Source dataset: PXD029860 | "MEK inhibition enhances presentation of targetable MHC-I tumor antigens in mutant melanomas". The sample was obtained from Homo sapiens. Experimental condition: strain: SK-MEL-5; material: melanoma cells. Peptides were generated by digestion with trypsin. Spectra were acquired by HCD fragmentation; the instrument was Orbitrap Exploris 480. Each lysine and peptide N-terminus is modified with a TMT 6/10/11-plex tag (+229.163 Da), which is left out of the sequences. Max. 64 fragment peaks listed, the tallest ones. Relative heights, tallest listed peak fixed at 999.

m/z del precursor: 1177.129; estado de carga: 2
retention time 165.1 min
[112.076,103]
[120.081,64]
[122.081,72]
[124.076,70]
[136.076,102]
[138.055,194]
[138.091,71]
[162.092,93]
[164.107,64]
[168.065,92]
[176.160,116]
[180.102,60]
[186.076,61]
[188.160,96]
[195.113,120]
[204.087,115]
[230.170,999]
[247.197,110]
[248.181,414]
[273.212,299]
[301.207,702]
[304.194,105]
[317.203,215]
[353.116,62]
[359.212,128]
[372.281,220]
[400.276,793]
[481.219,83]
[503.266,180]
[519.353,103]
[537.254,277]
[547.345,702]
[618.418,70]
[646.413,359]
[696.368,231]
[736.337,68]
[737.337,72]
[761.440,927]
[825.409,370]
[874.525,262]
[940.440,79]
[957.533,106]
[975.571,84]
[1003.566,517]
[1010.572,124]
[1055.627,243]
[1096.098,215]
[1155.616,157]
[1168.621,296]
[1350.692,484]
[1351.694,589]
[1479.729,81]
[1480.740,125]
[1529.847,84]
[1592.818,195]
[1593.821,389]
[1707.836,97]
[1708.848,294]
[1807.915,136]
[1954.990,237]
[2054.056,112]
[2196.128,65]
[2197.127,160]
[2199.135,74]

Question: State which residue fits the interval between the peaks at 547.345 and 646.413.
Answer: The gap equals 99.068 and corresponds to valine (V), which has a residue mass of 99.068.

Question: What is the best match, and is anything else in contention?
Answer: AVFVDLEPTVIDEVRTGTY
Confidence: secure

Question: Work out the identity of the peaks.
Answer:
* 230.170 = cleaved tag
* 761.440 = b5
* 400.276 = b2
* 301.207 = b1
* 547.345 = b3
* 1351.694 = y12 M+1
* 1003.566 = b7
* 1350.692 = y12
* 825.409 = y7
* 646.413 = b4
* 273.212 = a1
* 1168.621 = parent-NH3^2
* 874.525 = b6
* 696.368 = y6
* 372.281 = a2
* 1592.818 = y14
* 1480.740 = y13 M+1
* 519.353 = a3
* 136.076 = immonium Y
* 1707.836 = y15
* 975.571 = a7
* 1479.729 = y13
* 940.440 = y8
* 618.418 = a4
* 120.081 = immonium F